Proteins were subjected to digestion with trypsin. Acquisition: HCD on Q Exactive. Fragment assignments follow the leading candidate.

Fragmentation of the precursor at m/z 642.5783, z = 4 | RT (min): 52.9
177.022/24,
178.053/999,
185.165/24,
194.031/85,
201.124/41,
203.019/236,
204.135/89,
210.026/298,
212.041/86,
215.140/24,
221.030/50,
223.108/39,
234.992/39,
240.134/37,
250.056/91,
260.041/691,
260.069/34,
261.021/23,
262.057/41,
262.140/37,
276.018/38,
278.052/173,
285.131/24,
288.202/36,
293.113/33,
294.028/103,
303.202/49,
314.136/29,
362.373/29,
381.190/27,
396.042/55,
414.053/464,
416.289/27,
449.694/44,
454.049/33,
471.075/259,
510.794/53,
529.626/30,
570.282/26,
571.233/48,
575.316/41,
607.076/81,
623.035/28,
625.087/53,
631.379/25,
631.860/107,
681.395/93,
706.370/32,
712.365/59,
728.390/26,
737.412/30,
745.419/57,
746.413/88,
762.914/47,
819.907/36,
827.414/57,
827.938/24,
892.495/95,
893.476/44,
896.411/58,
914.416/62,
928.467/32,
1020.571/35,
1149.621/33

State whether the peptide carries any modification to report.
Nope.

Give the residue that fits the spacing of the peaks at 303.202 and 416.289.
It works out to 113.087, which fits leucine or isoleucine (L/I) (residue mass 113.084).

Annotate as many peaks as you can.
204.135: y2
240.134: b3-NH3
303.202: y3
416.289: y4
510.794: y10++
570.282: b6
575.316: y11++
631.379: y7
631.860: y12++
681.395: y13++
712.365: b8
728.390: y8-NH3
737.412: y14-NH3++
745.419: y8
892.495: y9
896.411: b10-H2O
914.416: b10
928.467: y17++
1020.571: y10
1149.621: y11

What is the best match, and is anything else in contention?
GAKPESAADSYEVLEKFNGASLVGK
Estimated confidence: 99%

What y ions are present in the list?
y2, y3, y4, y7, y8, y9, y10, y11, y12, y13 and y17.